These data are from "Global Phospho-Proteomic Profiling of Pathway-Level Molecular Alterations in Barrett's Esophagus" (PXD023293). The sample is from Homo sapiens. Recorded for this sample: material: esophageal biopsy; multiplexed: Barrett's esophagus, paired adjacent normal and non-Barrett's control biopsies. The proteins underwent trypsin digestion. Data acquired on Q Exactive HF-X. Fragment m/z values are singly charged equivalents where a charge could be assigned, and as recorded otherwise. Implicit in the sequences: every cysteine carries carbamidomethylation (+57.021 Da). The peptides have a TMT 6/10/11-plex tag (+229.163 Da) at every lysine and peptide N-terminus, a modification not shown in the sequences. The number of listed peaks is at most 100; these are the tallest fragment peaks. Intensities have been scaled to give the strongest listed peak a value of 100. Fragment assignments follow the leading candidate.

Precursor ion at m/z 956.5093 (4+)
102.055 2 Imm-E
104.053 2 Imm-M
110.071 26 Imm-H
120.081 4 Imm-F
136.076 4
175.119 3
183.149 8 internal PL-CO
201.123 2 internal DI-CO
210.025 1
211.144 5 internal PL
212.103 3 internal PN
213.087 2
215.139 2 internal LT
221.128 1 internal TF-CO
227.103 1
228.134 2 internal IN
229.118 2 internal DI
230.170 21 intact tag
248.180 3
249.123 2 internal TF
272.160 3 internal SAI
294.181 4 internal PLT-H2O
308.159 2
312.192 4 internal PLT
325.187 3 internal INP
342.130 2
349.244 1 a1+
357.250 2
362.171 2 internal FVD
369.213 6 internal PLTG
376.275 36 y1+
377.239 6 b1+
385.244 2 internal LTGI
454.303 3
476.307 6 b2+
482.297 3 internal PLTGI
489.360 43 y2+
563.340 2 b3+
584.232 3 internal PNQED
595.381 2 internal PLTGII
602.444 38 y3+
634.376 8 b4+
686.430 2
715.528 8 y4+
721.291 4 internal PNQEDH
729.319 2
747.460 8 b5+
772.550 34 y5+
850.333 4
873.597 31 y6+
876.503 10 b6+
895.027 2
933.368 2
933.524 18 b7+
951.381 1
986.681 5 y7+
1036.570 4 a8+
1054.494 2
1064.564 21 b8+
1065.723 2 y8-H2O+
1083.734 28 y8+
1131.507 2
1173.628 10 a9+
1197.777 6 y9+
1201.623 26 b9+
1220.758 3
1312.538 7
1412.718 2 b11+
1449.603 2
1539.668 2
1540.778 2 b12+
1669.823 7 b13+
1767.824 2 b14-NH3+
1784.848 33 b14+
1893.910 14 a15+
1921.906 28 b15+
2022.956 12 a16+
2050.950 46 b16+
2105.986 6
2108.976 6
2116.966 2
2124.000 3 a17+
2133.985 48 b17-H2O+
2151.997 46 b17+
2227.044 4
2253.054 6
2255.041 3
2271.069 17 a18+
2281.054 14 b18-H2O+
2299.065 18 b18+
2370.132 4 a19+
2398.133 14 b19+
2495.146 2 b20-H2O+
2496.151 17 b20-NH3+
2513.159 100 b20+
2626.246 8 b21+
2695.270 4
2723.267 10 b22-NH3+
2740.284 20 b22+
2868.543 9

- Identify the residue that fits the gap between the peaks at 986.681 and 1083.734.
  The gap comes to 97.053. The residue that fits is proline (P), residue mass 97.053.

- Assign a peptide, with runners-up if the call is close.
  FVSAIEGMHPNQEDHETFVDINPLTGIILK
Confidence: 99%

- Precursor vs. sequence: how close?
  Theoretical m/z 956.5090; mass error +0.3 ppm.

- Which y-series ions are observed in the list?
  y1, y2, y3, y4, y5, y6, y7, y8 and y9.

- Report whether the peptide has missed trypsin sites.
  Missed cleavages: none.